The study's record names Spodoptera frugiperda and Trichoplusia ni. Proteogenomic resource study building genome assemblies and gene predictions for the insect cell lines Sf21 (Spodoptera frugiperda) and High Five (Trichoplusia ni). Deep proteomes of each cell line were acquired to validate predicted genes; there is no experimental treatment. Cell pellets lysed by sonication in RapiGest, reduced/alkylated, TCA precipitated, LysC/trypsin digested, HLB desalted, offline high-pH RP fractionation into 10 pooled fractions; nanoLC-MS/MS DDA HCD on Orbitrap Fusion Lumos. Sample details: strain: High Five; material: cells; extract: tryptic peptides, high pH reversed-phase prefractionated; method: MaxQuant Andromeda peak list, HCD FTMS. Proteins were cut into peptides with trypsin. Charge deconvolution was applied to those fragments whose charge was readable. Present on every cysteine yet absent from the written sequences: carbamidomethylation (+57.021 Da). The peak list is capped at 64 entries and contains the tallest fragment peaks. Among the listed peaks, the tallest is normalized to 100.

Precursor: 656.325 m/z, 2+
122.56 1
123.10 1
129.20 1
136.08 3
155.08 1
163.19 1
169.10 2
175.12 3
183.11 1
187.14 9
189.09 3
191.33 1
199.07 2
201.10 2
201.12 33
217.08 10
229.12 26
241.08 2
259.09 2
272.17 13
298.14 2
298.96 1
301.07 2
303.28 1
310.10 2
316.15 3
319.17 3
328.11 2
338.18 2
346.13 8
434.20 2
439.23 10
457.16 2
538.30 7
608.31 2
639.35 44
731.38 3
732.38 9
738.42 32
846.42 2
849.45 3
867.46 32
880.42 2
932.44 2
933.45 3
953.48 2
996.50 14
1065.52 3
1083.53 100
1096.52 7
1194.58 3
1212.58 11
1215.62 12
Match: VESEEVTVTYR (0.99)
Formula: C56H90N14O22
Share of listed intensity explained: 80%
Bonds covered: 10 of 10
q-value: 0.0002
From protein: Calcium uniporter protein (LOC113502318, A0A7E5WHK5)
Residues whose order the peaks leave open: none
Peaks accounted for:
mz,ion
136.08,immonium Y
175.12,y1
189.09,internal ES-CO
199.07,internal ES-H2O
201.12,a2
217.08,internal ES
229.12,b2
241.08,internal EE-H2O
259.09,internal EE
298.14,b3-H2O
316.15,b3
328.11,internal ESE-H2O
338.18,y2
346.13,internal ESE
439.23,y3
538.30,y4
639.35,y5
738.42,y6
849.45,y7-H2O
867.46,y7
996.50,y8
1065.52,y9-H2O
1083.53,y9
1212.58,y10